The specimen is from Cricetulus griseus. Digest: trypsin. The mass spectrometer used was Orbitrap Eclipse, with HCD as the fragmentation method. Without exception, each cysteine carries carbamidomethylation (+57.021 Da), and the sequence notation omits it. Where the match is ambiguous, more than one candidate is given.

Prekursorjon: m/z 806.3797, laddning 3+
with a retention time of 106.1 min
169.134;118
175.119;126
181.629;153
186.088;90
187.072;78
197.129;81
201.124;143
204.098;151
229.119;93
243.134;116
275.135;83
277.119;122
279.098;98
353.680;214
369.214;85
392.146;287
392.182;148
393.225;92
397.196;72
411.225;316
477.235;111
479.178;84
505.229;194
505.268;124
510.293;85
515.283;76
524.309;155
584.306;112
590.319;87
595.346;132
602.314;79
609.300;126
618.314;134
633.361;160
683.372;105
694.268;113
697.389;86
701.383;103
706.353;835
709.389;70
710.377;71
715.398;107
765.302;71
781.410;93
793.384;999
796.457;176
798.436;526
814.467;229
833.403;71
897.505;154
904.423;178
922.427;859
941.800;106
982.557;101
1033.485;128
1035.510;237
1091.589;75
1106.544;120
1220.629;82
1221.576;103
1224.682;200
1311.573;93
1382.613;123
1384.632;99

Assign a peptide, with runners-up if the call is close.
FEDILSQAEYDALESPSEAFR, 0.99

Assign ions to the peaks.
175.119  y1
393.225  y3
609.300  y5
706.353  y6
353.680  y6++
793.384  y7
397.196  y7++
922.427  y8
1035.510  y9
1106.544  y10
1221.576  y11
1384.632  y12
277.119  b2
392.146  b3
505.229  b4
618.314  b5
833.403  b7
1033.485  b9
1311.573  b11
1382.613  b12
477.235  a4
590.319  a5
187.072  DA internal
201.124  LS internal
229.119  DI internal
243.134  LE internal
279.098  YD internal
479.178  AEYD internal

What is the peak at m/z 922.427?
The peak at m/z 922.427 belongs to y8, i.e. the last 8 residues (ESPSEAFR), charge 1+.

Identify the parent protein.
Polymerase (RNA) I polypeptide E (Polr1e, A0A8C2QDS2), residues 269 to 289; the same sequence is also encoded elsewhere (other genes: 1).